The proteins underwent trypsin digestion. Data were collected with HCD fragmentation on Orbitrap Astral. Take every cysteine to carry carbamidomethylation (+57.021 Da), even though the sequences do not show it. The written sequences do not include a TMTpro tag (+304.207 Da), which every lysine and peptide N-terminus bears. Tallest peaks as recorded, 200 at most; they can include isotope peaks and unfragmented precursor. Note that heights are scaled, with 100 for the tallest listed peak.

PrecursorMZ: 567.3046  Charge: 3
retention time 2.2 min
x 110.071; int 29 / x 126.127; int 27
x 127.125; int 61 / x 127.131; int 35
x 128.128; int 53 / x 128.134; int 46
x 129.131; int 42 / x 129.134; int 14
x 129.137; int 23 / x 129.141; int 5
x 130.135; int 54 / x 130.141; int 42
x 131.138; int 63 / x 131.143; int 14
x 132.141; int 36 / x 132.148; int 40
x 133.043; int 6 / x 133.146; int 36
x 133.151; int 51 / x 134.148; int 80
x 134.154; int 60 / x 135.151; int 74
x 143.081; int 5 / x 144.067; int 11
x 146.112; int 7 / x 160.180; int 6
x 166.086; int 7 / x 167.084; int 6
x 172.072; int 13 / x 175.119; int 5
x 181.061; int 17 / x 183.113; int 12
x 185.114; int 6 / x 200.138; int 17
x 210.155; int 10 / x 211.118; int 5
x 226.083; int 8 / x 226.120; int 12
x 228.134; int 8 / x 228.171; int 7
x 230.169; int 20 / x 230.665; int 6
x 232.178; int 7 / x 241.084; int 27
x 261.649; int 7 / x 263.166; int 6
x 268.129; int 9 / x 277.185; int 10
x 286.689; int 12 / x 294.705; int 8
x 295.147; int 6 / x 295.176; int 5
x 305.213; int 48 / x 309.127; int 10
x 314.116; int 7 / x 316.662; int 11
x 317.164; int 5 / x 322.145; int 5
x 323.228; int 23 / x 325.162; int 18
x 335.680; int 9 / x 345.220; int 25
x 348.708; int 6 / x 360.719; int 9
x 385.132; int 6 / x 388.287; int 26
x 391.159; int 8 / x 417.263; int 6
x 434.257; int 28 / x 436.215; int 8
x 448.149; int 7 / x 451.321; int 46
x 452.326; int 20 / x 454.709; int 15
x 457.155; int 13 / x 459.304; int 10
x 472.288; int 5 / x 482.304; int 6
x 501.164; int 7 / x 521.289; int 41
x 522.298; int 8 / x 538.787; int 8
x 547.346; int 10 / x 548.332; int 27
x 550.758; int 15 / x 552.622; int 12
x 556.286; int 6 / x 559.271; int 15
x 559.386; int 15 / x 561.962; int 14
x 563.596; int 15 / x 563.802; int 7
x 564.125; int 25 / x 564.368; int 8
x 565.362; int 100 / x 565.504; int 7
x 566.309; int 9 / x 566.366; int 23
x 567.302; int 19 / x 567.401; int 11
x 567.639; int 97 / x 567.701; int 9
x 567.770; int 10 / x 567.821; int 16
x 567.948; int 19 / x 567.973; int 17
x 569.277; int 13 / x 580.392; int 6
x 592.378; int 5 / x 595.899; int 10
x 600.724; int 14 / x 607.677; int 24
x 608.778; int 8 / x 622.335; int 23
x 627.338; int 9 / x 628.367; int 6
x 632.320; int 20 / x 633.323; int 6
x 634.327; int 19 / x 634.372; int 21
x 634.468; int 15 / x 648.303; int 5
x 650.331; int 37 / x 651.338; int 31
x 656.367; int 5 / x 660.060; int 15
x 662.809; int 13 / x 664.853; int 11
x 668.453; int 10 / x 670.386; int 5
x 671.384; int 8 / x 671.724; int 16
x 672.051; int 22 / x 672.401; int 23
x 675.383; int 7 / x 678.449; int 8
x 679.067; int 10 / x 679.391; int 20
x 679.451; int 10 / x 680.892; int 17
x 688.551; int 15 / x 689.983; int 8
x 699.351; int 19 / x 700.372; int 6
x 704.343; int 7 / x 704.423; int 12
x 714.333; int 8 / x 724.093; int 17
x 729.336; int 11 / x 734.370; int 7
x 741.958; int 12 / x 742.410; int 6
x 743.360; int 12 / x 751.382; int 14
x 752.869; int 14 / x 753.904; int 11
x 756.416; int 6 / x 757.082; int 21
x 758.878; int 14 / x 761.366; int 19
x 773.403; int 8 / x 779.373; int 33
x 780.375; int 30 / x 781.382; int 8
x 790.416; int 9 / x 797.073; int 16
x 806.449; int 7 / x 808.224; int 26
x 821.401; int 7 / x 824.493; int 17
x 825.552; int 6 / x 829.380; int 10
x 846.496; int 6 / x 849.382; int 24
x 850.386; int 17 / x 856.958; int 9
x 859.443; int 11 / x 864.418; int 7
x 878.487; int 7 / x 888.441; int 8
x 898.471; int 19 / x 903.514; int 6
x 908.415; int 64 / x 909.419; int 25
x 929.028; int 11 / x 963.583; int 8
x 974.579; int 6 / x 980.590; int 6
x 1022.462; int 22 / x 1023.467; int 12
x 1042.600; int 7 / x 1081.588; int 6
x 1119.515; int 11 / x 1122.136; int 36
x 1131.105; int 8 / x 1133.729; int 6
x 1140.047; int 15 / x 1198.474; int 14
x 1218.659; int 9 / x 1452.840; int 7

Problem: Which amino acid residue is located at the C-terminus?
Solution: That is lysine (K).

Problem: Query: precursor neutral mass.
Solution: Computed: 1698.892 Da. Method: (m/z − 1.00728) × 3.

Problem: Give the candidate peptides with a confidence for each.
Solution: ESEEENLNK
Assignment confidence: 0.99

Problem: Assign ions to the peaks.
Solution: 126.127 reporter ion; 127.125 reporter ion; 127.131 reporter ion; 128.128 reporter ion; 128.134 reporter ion; 129.131 reporter ion; 129.134 reporter ion; 129.137 reporter ion; 129.141 reporter ion; 130.135 reporter ion; 130.141 reporter ion; 131.138 reporter ion; 131.143 reporter ion; 132.141 reporter ion; 132.148 reporter ion; 133.146 reporter ion; 133.151 reporter ion; 134.148 reporter ion; 134.154 reporter ion; 135.151 reporter ion; 305.213 cleaved tag; 434.257 b1+; 451.321 y1+; 452.326 y1+ 13C; 521.289 b2+; 548.332 y2-NH3+; 565.362 y2+; 566.366 y2+ 13C; 567.302 prec+++; 622.335 a3+; 632.320 b3-H2O+; 633.323 b3-H2O+ 13C; 650.331 b3+; 651.338 b3+ 13C; 678.449 y3+; 751.382 a4+; 761.366 b4-H2O+; 779.373 b4+; 780.375 b4+ 13C; 781.382 b4+ 13C2; 903.514 y5-H2O+; 908.415 b5+; 909.419 b5+ 13C; 1022.462 b6+; 1023.467 b6+ 13C

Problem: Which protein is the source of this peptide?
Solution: Double-stranded RNA-binding protein Staufen homolog 1 (STAU1, O95793), residues 175 to 183.

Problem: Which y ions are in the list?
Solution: y1, y2 and y3.

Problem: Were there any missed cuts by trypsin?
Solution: The peptide contains none.